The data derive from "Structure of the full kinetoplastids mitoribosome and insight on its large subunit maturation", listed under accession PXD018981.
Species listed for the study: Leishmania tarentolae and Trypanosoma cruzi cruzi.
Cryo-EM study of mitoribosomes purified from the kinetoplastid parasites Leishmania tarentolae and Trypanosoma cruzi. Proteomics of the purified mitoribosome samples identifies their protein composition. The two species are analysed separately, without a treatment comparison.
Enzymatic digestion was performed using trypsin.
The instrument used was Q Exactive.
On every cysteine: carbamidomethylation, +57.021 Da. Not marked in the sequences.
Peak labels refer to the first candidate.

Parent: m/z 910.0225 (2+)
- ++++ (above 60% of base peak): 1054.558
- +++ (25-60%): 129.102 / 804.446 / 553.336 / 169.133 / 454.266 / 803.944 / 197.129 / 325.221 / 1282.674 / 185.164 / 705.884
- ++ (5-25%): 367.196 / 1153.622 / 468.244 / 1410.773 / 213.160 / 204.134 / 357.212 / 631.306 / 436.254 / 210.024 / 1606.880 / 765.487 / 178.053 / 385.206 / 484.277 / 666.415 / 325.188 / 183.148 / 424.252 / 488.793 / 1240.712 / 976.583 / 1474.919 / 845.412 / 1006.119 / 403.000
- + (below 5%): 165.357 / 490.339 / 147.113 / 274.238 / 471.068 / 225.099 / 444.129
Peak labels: 129.102 (y1-H2O), 147.113 (y1), 169.133 (internal VP-CO), 185.164 (a2), 197.129 (internal VP), 204.134 (y2), 213.160 (b2), 325.188 (internal PLN), 325.221 (internal PVK), 357.212 (internal VKE), 367.196 (y3), 424.252 (internal VPLN), 454.266 (internal PVKE), 468.244 (y4), 553.336 (internal PVKEV), 631.306 (y5), 666.415 (b6), 705.884 (y12 2+), 765.487 (b7), 803.944 (y14 2+), 804.446 (y14 2+ isotope), 1054.558 (y9), 1153.622 (y10), 1282.674 (y11), 1606.880 (y14)
Proposed sequence: LVPVKEVPLNVYTYGK, 99%
Modifications: none; Theoretical neutral mass: 1818.0291 Da; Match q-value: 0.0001; Residues the ladder does not order: L1-V2, P3-V4, P8-V11